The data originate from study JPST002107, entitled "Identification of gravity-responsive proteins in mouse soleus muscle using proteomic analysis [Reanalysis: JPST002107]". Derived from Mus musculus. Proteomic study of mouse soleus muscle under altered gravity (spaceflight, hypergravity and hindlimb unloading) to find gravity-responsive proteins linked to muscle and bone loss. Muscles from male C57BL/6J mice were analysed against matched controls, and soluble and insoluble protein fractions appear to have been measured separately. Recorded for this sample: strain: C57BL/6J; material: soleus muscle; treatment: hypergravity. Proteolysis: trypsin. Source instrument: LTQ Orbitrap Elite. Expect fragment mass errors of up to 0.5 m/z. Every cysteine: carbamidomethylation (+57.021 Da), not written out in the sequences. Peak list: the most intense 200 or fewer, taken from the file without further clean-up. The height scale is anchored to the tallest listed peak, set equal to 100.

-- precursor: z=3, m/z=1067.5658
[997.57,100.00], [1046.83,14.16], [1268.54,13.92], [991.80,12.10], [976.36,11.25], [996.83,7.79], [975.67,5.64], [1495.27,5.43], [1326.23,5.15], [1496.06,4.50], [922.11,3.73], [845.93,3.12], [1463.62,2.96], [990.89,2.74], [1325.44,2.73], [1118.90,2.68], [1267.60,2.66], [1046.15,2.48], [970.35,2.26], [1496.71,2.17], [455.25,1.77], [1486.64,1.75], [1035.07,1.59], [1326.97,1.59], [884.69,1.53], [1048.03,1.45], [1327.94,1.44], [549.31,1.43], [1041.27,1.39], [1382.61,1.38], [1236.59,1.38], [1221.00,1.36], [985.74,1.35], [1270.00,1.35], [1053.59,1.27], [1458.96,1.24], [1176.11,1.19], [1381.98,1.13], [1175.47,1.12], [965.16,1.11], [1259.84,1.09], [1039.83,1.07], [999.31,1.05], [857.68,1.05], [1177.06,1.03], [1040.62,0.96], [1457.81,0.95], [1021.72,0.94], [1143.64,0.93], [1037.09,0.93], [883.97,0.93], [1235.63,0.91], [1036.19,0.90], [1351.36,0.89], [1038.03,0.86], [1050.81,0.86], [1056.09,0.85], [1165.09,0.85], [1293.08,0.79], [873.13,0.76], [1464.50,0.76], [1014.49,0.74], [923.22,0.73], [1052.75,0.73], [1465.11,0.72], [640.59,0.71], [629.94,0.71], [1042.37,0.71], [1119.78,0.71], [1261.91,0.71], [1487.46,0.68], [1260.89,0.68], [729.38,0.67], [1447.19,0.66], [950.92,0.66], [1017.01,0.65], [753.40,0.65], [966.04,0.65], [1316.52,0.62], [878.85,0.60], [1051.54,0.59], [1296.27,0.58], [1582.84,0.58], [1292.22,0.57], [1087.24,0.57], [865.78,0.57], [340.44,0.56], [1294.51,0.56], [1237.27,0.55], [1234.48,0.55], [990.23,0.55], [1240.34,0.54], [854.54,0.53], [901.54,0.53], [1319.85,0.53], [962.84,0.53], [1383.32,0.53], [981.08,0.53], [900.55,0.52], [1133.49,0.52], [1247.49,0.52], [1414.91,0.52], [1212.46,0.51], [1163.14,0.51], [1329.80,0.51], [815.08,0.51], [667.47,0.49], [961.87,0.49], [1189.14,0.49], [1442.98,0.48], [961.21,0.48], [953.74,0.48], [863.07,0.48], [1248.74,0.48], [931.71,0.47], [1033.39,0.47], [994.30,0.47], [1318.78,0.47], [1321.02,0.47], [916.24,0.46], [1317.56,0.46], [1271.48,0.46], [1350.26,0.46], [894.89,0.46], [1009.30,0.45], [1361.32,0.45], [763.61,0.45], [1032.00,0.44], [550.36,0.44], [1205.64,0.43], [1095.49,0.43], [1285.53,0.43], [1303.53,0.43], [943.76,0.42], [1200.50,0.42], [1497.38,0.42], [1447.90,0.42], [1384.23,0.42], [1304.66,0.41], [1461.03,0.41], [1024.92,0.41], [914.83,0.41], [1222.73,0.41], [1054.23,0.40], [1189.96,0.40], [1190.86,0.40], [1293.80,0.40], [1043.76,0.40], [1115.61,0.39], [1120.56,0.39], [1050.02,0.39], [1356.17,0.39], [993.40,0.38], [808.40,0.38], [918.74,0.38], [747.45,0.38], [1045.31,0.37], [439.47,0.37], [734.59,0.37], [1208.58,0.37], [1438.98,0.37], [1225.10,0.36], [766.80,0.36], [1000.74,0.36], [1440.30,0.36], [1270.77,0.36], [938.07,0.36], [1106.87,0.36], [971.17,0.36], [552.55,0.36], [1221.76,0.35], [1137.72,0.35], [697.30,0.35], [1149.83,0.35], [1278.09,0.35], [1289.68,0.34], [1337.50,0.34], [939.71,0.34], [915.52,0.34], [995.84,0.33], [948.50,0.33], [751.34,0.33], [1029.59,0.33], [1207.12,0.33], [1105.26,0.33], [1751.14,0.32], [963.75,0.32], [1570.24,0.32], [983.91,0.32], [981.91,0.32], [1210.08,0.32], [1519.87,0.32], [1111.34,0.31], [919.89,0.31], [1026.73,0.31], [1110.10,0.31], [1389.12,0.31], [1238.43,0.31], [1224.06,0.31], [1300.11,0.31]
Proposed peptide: VIPELN[Deamidated]GKLTGM[Oxidation]AFRVPTPNVSVVDLTCR (possible, 50%) or VIPELNGKLTGM[Oxidation]AFRVPTPN[Deamidated]VSVVDLTCR (unlikely, 20%)
The site of the modification is ambiguous.
Precursor neutral mass: 3199.676 Da
Matched peaks for the leading candidate: {"996.83": "y27+++", "1495.27": "y27++", "1325.44": "y24++", "1118.90": "y20++", "1267.60": "y23++"}